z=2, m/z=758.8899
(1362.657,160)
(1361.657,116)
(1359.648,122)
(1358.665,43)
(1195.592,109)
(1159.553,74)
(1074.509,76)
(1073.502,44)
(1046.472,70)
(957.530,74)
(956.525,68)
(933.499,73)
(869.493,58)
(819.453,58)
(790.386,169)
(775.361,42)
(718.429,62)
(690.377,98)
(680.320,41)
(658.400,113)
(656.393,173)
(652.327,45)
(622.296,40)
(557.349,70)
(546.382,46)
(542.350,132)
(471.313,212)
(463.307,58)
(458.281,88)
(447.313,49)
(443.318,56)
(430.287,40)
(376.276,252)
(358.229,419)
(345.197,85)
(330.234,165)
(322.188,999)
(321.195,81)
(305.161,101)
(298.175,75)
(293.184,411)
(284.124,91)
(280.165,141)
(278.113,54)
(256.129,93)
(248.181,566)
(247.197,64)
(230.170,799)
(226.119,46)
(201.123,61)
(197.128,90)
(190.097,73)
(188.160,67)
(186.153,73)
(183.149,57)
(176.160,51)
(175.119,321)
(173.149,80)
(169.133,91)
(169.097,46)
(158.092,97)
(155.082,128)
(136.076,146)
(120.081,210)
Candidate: (+229.16)-QLANYNFDFR - 99%
PTMs: a TMT 6/10/11-plex tag on the N-terminus
Theoretical neutral mass: 1515.7673 Da
Mass error: -1.4 ppm
Matched intensity: 49%
Bond coverage: 8 of 9
From protein: Phosphatidylserine lipase ABHD16A (ABHD16A, O95870)
Residues: 145-154
Protein's organism: Homo sapiens
Order not shown by the fragments: F7-D8
Labelled peaks: 120.081: Imm-F | 136.076: Imm-Y | 158.092: y1-17 | 175.119: y1 | 230.170: tag ion | 305.161: y2-17 | 322.188: y2 | 330.234: a1 | 358.229: b1 | 443.318: a2 | 471.313: b2 | 542.350: b3 | 656.393: b4 | 680.320: y5-18 | 819.453: b5 | 933.499: b6 | 1046.472: y8 | 1159.553: y9 | 1195.592: b8

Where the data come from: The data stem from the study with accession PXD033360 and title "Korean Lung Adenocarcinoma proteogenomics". In terms of species, the sample is from Homo sapiens. Conditions of this sample: material: lung tissue; clinical group: never-smoker lung adenocarcinoma without EGFR or ALK alteration; extract: tryptic peptides, high-pH reversed-phase fraction, global proteome; fraction: 4. Proteins were proteolysed with trypsin. Which instrument and fragmentation? Q Exactive and HCD.